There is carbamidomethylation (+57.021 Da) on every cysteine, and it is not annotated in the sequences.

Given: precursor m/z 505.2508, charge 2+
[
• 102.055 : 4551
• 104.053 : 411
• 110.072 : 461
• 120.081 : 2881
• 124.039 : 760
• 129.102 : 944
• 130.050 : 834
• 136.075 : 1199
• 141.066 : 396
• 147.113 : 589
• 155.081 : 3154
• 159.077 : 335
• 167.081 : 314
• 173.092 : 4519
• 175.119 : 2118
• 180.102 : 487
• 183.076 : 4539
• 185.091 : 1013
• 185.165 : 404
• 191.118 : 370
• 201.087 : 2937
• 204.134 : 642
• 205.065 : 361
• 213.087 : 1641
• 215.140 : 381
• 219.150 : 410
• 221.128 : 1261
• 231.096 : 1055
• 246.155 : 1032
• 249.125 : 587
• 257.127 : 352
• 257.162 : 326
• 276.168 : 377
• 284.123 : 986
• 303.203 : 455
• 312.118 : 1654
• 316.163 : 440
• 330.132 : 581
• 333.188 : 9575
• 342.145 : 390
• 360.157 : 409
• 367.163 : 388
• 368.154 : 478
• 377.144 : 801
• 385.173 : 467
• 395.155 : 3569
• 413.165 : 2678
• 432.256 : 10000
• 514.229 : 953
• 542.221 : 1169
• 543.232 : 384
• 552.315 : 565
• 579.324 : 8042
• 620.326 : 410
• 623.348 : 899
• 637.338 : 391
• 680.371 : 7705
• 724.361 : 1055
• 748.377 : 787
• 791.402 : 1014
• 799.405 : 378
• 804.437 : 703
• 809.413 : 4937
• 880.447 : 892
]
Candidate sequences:
1. EAETFVSAR (99%)
Mods: none; Precursor mass error: -0.6 ppm; Intensity explained: 72%; Bonds covered: 8 of 8; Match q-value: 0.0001; Neutral mass: 1008.487 Da; Order not shown by the fragments: none
Ion assignments: [(175.119, "y1 +R"), (246.155, "y2 +A"), (333.188, "y3 +S"), (432.256, "y4 +V"), (579.324, "y5 +F"), (680.371, "y6 +T"), (809.413, "y7 +E"), (880.447, "y8 +A"), (201.087, "b2 +EA"), (330.132, "b3 +E"), (316.163, "y3-NH3"), (791.402, "y7-H2O"), (183.076, "b2-H2O"), (312.118, "b3-H2O"), (413.165, "b4-H2O"), (102.055, "a1"), (173.092, "a2"), (141.066, "int. SA-H2O"), (159.077, "int. SA"), (213.087, "int. ET-H2O"), (221.128, "int. TF-CO"), (231.096, "int. ET"), (249.125, "int. TF"), (120.081, "imm F")]

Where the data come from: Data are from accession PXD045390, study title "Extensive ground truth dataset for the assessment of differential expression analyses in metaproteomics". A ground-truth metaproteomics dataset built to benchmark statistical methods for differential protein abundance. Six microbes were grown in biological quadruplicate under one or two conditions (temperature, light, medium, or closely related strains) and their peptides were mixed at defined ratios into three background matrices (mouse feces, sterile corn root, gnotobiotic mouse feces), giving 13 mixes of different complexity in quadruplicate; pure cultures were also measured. Proteins were cut into peptides with trypsin. Note that the data were acquired on Orbitrap Exploris 480 with HCD fragmentation.